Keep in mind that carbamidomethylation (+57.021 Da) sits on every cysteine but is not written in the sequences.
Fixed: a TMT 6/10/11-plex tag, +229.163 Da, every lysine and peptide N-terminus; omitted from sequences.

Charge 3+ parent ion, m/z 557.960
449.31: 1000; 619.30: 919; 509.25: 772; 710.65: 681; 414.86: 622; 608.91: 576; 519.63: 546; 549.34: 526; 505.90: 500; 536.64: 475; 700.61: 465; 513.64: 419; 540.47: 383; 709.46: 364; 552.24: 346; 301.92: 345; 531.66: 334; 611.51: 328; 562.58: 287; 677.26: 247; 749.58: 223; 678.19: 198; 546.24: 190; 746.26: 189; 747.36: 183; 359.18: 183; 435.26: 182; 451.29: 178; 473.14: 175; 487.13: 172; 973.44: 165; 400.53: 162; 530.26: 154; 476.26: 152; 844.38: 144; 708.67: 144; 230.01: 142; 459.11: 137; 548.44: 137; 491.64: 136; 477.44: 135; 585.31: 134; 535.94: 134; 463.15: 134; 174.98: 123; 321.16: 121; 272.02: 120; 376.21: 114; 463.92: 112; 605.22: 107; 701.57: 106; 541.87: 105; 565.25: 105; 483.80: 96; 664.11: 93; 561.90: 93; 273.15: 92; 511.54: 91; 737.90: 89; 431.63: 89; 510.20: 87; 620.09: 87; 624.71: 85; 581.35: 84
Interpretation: ESRPES(ph)IIIYR [high]
Mods: phosphorylation on S6
Formula: C68[13C]4H120N18[15N]O24P
Monoisotopic mass: 1670.8596 Da
Share of listed intensity explained: 41%
Backbone bonds with an ion: 7 of 10
Measured neutral mass: 1670.858 Da
Ions assigned:
449.31: 1000 = b6-H3PO4(2+); 619.30: 919 = b9-H3PO4(2+); 509.25: 772 = ?; 710.65: 681 = ?; 414.86: 622 = b5(2+); 608.91: 576 = ?; 519.63: 546 = ?; 549.34: 526 = ?; 505.90: 500 = b7-H3PO4(2+); 536.64: 475 = ?; 700.61: 465 = b10-H3PO4(2+); 513.64: 419 = ?; 540.47: 383 = ?; 709.46: 364 = ?; 552.24: 346 = precursor-H2O(3+); 301.92: 345 = b3(2+); 531.66: 334 = ?; 611.51: 328 = b8(2+); 562.58: 287 = b8-H3PO4(2+); 677.26: 247 = y5; 749.58: 223 = b10(2+); 678.19: 198 = ?; 546.24: 190 = ?; 746.26: 189 = ?; 747.36: 183 = ?; 359.18: 183 = b1; 435.26: 182 = ?; 451.29: 178 = y3; 473.14: 175 = ?; 487.13: 172 = y7(2+) or y8-H3PO4(2+); 973.44: 165 = y7; 400.53: 162 = ?; 530.26: 154 = ?; 476.26: 152 = ?; 844.38: 144 = y6; 708.67: 144 = ?; 230.01: 142 = ?; 459.11: 137 = ?; 548.44: 137 = ?; 491.64: 136 = ?; 477.44: 135 = ?; 585.31: 134 = b3-NH3; 535.94: 134 = y8(2+); 463.15: 134 = ?; 174.98: 123 = y1; 321.16: 121 = y2-NH3; 272.02: 120 = ?; 376.21: 114 = ?; 463.92: 112 = ?; 605.22: 107 = ?; 701.57: 106 = ?; 541.87: 105 = ?; 565.25: 105 = ?; 483.80: 96 = ?; 664.11: 93 = ?; 561.90: 93 = ?; 273.15: 92 = ?; 511.54: 91 = ?; 737.90: 89 = ?; 431.63: 89 = ?; 510.20: 87 = ?; 620.09: 87 = ?; 624.71: 85 = ?; 581.35: 84 = ?

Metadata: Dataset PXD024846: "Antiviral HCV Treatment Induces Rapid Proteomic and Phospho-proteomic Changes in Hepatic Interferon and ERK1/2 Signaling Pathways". The sample derives from Homo sapiens. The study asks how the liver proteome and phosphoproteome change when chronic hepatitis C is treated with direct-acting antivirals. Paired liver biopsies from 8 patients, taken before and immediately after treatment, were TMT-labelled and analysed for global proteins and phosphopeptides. Conditions of this sample: material: liver biopsy; clinical group: chronic hepatitis C virus infection; treatment: before and after direct-acting antiviral therapy mixed in TMT plex. Analysis was carried out on Orbitrap Fusion. Low-resolution MS/MS; allow 0.5 m/z on fragment masses.